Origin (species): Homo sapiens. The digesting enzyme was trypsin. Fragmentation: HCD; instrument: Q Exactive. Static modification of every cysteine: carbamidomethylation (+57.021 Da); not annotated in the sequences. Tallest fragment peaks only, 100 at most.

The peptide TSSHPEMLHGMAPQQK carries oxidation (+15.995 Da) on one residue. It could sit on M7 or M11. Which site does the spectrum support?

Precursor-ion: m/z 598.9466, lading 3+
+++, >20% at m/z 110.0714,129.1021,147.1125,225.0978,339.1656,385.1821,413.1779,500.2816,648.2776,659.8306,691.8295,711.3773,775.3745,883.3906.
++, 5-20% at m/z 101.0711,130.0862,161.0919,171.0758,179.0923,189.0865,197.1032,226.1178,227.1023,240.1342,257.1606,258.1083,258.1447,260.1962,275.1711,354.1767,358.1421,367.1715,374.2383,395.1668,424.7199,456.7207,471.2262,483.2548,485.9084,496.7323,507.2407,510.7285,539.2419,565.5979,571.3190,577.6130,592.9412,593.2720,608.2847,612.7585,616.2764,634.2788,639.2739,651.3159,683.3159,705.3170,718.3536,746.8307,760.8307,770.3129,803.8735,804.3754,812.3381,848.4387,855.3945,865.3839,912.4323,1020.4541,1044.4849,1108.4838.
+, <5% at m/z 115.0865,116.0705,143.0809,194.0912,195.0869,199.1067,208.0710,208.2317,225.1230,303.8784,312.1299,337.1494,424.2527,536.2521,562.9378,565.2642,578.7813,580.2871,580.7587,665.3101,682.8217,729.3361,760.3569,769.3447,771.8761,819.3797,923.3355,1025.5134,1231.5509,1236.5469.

So it is M11: TSSHPEMLHGM[+15.9949]APQQK. Looking at y7 at 775.3745, b8 at 883.3906 and y8 at 912.4323, the match is with M11, not with M7.

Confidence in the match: 0.99
Annotation: Q immonium (101.0711) | H immonium (110.0714) | y1-H2O (129.1021) | y1-NH3 (130.0862) | y1 (147.1125) | a2 (161.0919) | b2-H2O (171.0758) | b2 (189.0865) | int HG (195.0869) | int SH-CO (197.1032) | int PE-CO (199.1067) | int SH (225.0978) | int PQ (226.1178) | int PE (227.1023) | y2-H2O (257.1606) | b3-H2O (258.1083) | y2-NH3 (258.1447) | y2 (275.1711) | int SSH (312.1299) | int PQQ (354.1767) | int PEM (358.1421) | a4 (385.1821) | b4-H2O (395.1668) | b4 (413.1779) | y8-CH4SO 2+ (424.7199) | y8 2+ (456.7207) | int PEML (471.2262) | y4-NH3 (483.2548) | y4 (500.2816) | y13 3+ (507.2407) | b9 2+ (510.7285) | y14 3+ (536.2521) | b10 2+ (539.2419) | y15 3+ (565.2642) | y15 3+ isotope (565.5979) | y5 (571.3190) | prec-CH4SO 3+ (577.6130) | y10 2+ (578.7813) | prec-H2O 3+ (592.9412) | prec-NH3 3+ (593.2720) | int PEMLH (608.2847) | b11 2+ (612.7585) | b6 (639.2739) | b12 2+ (648.2776) | y12-CH4SO 2+ (659.8306) | int PEMLHG (665.3101) | y12-H2O 2+ (682.8217) | y12-NH3 2+ (683.3159) | y12 2+ (691.8295) | y7-CH4SO (711.3773) | y6 (718.3536) | y13 2+ (760.3569) | b14 2+ (760.8307) | b7 (770.3129) | y14-CH4SO 2+ (771.8761) | y7 (775.3745) | y14 2+ (803.8735) | y14 2+ isotope (804.3754) | y8-CH4SO (848.4387) | b8-H2O (865.3839) | b8 (883.3906) | y8 (912.4323) | b9 (1020.4541) | y9 (1025.5134) | b12-CH4SO (1231.5509)